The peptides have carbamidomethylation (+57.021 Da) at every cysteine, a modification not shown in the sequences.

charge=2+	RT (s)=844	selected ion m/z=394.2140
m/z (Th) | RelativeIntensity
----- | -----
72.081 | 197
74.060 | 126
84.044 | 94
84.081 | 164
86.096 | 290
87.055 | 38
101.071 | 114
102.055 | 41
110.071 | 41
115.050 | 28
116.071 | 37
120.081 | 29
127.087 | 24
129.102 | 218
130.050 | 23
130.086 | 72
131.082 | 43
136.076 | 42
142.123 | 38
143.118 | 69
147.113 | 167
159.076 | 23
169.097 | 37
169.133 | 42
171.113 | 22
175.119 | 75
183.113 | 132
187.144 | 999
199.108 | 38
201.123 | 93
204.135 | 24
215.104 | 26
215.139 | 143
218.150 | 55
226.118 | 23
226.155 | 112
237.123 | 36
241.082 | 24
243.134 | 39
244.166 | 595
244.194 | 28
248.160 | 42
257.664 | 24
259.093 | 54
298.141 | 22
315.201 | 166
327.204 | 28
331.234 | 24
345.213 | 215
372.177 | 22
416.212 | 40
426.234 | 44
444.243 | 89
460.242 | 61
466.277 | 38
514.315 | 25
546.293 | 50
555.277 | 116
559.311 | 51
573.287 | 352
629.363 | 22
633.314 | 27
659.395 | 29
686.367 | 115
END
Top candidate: TLEEAPK
Conf.: near certain
Mods: none
Elemental formula: C34H58N8O13
Precursor error: +1.4 ppm
Matched intensity: 67%
Backbone bonds with an ion: 6 of 6
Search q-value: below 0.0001
Protein match: Elongation factor 1-alpha (TGME49_286420, A0A125YKL3)
Residues: 372-378
Taxon: Toxoplasma gondii
Neutral mass: 786.413 Da
Order not fixed by the main ion series: none
Peak labels:
- 74.060: a1
- 84.044: imm E-H2O
- 84.081: imm K-NH3
- 86.096: imm L/I
- 102.055: imm E
- 129.102: y1-H2O
- 130.086: y1-NH3
- 147.113: y1
- 169.097: internal AP
- 187.144: a2
- 215.139: b2
- 226.155: y2-H2O
- 241.082: internal EE-H2O
- 243.134: internal LE
- 244.166: y2
- 259.093: internal EE
- 298.141: internal EAP
- 315.201: y3
- 372.177: internal LEE
- 426.234: y4-H2O
- 444.243: y4
- 555.277: y5-H2O
- 573.287: y5
- 686.367: y6

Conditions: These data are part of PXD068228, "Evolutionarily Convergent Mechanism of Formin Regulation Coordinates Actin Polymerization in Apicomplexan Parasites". Sample origin: Toxoplasma gondii ME49. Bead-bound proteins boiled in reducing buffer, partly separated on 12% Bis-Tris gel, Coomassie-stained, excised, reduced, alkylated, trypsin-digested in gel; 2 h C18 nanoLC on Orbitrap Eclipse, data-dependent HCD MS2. Experimental condition: strain: ME49; extract: in-gel tryptic digest. Cleavage enzyme: trypsin. Mass spectrometer used: Orbitrap Eclipse.